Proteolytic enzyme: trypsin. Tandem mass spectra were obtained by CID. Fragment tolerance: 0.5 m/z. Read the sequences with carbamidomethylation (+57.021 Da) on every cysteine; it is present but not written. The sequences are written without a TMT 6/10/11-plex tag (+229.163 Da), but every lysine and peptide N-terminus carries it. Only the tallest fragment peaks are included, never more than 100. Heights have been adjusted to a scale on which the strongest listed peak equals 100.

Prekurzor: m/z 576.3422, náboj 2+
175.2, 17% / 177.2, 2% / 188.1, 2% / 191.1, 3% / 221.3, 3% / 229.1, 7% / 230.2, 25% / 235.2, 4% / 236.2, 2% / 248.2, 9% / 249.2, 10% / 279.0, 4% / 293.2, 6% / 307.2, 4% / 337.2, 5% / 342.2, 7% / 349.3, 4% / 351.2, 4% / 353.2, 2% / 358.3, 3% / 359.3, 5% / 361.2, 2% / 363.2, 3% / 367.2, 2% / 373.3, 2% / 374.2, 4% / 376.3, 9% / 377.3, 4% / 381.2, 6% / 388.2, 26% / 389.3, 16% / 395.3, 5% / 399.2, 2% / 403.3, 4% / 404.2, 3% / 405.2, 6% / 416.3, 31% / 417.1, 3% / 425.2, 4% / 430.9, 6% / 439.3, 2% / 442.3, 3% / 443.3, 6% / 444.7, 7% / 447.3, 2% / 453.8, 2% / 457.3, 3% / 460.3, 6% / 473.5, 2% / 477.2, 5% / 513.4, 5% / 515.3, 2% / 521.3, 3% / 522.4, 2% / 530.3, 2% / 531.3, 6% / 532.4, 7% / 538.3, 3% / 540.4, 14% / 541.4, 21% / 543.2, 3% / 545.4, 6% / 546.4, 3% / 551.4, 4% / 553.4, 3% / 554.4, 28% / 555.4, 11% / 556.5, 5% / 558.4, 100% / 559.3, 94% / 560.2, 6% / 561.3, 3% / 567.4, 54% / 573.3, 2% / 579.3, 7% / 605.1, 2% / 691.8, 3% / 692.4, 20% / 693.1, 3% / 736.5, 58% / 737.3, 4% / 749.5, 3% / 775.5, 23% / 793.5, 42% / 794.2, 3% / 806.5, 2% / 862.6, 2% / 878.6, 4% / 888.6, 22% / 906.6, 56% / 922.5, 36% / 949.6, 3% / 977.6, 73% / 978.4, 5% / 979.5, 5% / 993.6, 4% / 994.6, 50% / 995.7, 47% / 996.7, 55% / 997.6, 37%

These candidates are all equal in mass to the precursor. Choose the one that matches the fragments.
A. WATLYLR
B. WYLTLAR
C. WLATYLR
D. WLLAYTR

Candidate B.

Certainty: confident
Assignments:
y1	175.2
y3	359.3
y4	460.3
y5	573.3
y6	736.5
b1	416.3
b2	579.3
b3	692.4
b4	793.5
b5	906.6
b6	977.6
y2-NH3	229.1
y3-NH3	342.2
y4-H2O	442.3
y4-NH3	443.3
b4-H2O	775.5
b5-H2O	888.6
a1	388.2
a2	551.4
prec-H2O 2+	567.4
b1 isotope	417.1
y6 isotope	737.3
b6 isotope	978.4